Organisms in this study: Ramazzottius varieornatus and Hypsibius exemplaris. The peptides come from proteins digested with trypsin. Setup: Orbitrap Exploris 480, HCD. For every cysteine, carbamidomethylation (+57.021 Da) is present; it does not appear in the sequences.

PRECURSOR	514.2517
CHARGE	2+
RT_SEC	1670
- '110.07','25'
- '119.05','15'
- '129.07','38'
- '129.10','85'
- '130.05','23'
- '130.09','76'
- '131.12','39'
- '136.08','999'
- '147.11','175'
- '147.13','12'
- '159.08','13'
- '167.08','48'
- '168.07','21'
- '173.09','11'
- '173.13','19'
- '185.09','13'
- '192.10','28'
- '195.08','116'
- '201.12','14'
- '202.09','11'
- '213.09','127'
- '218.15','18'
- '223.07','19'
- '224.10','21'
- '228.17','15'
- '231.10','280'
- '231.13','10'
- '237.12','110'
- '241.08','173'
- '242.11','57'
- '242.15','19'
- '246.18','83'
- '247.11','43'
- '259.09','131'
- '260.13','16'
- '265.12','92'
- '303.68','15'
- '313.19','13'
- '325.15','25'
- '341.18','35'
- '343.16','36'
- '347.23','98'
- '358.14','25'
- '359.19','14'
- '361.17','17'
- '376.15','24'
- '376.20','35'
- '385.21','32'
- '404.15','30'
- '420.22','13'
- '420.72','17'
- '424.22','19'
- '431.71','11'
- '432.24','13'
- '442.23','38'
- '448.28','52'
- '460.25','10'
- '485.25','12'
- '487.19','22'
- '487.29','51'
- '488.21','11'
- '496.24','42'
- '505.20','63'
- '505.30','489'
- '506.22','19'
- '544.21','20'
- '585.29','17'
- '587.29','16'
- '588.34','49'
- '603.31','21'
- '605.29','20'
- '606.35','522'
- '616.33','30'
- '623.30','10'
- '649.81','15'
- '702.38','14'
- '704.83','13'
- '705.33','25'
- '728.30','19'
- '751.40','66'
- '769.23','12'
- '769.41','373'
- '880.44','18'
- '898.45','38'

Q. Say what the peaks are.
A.
* 147.11 = y1+
* 246.18 = y2+
* 347.23 = y3+
* 448.28 = y4+
* 505.30 = y5+
* 606.35 = y6+
* 303.68 = y6++
* 769.41 = y7+
* 385.21 = y7++
* 898.45 = y8+
* 259.09 = b2+
* 129.10 = y1-H2O+
* 130.09 = y1-NH3+
* 228.17 = y2-H2O+
* 487.29 = y5-H2O+
* 588.34 = y6-H2O+
* 751.40 = y7-H2O+
* 376.20 = y7-H2O++
* 880.44 = y8-H2O+
* 241.08 = b2-H2O+
* 404.15 = b3-H2O+
* 505.20 = b4-H2O+
* 231.10 = a2+
* 159.08 = int(TG)
* 173.13 = int(TV-CO)
* 201.12 = int(TV)
* 237.12 = int(YT-CO)
* 242.11 = int(TGT-H2O)
* 247.11 = int(YT-H2O)
* 260.13 = int(TGT)
* 265.12 = int(YT)
* 359.19 = int(GTTV)
* 361.17 = int(TGTT)
* 136.08 = Y immonium

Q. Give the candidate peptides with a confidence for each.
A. EEYTGTTVK, 99%

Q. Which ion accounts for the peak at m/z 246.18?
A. Assignment for m/z 246.18: y2+, i.e. the last 2 residues (VK), charge 1+.

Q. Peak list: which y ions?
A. y1, y2, y3, y4, y5, y6, y7 and y8.